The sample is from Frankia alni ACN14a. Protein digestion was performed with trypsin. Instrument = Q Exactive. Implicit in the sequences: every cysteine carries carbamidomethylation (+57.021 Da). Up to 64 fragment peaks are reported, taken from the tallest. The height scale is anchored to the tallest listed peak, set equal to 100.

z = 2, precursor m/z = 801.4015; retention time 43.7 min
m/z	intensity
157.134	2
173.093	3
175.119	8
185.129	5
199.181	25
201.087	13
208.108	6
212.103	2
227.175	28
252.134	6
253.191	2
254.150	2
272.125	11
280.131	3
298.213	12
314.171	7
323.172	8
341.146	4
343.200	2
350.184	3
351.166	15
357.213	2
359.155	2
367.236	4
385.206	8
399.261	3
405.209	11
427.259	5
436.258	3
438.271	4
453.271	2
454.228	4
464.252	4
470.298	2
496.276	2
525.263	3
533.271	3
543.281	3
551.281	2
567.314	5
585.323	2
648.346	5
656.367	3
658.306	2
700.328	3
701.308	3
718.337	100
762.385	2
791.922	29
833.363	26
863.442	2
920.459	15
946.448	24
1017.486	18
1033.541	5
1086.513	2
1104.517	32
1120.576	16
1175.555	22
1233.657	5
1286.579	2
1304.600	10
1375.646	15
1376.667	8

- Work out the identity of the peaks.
  175.12	y1
405.21	y3
718.34	y6
833.36	y7
946.45	y8
1017.49	y9
1104.52	y10
1175.56	y11
1304.60	y12
1375.65	y13
227.18	b2
298.21	b3
427.26	b4
585.32	b6
656.37	b7
700.33	y6-H2O
701.31	y6-NH3
1086.51	y10-H2O
1286.58	y12-H2O
567.31	b6-H2O
199.18	a2
399.26	a4
157.13	int LA-CO
173.09	int AE-CO
185.13	int LA
201.09	int AE
272.13	int AEA
314.17	int LAE
343.20	int ASAL
359.16	int AEAS
385.21	int LAEA

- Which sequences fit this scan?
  {"LLAEASALDPTDTER": 0.99}
Looks chimeric with: QPAAISIGTNPTFAGR (2+), giving y6 648.35, y7 762.39, y8 863.44, y9 920.46, y10 1033.54, y11 1120.58, y12 1233.66